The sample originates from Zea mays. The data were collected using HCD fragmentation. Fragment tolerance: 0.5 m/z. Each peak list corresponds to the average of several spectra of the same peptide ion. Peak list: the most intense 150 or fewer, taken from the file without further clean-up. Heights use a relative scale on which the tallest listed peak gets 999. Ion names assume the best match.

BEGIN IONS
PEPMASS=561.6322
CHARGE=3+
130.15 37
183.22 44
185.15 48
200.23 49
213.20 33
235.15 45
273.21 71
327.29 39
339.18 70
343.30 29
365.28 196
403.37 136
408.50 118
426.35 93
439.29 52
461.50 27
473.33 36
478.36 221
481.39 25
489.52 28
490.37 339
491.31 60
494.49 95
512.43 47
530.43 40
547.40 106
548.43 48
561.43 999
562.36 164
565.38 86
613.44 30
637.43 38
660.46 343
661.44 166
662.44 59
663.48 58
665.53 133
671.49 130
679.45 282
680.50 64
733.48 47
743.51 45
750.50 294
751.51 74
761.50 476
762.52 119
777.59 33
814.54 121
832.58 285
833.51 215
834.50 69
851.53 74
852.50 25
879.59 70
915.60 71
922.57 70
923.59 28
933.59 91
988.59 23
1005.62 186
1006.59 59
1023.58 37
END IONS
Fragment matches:
m/z 403.37: y3+
m/z 490.37: y4+
m/z 660.46: y6+
m/z 761.50: y7+
m/z 832.58: y8+
m/z 933.59: y9+
m/z 365.28: b3+
m/z 183.22: b3++
m/z 478.36: b4+
m/z 565.38: b5+
m/z 679.45: b6+
m/z 750.50: b7+
m/z 851.53: b8+
m/z 426.35: b8++
m/z 922.57: b9+
m/z 1023.58: b10+
m/z 512.43: b10++
m/z 273.21: y2-NH3+
m/z 473.33: y4-NH3+
m/z 743.51: y7-H2O+
m/z 814.54: y8-H2O+
m/z 915.60: y9-H2O+
m/z 235.15: b2-NH3+
m/z 547.40: b5-H2O+
m/z 733.48: b7-NH3+
m/z 1005.62: b10-H2O+
m/z 491.31: y4+ iso1
m/z 680.50: b6+ iso1
m/z 751.51: b7+ iso1
m/z 762.52: y7+ iso1
m/z 852.50: b8+ iso1
m/z 923.59: b9+ iso1
Potential peptides: {"HNILSNATATVASLDR": 0.99}
Matched intensity: 59%